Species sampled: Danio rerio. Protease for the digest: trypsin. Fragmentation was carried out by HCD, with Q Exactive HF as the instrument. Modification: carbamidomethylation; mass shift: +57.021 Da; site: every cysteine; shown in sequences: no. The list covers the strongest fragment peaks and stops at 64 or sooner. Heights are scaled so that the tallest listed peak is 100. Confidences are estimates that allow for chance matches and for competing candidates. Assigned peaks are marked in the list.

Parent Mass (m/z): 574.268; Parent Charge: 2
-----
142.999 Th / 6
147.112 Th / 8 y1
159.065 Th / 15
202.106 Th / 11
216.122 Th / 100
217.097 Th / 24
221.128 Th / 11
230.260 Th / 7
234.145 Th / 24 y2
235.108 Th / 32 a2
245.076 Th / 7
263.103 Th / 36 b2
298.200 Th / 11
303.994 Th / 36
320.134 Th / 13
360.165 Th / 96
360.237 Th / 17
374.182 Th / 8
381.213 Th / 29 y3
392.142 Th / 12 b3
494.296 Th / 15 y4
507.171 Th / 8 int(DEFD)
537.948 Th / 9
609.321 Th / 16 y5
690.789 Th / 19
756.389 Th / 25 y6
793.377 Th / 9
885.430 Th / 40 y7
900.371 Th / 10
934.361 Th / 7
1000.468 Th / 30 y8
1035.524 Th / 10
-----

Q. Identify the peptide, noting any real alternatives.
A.
1. FDEFDIFSK (almost certain, 99%)

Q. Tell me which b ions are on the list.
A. b2 and b3.

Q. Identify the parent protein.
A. Uncharacterized protein isoform X1 (LOC100001114, A0AC58ISR3), residues 590 to 598.

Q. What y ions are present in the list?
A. y1, y2, y3, y4, y5, y6, y7 and y8.

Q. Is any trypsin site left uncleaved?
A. Zero.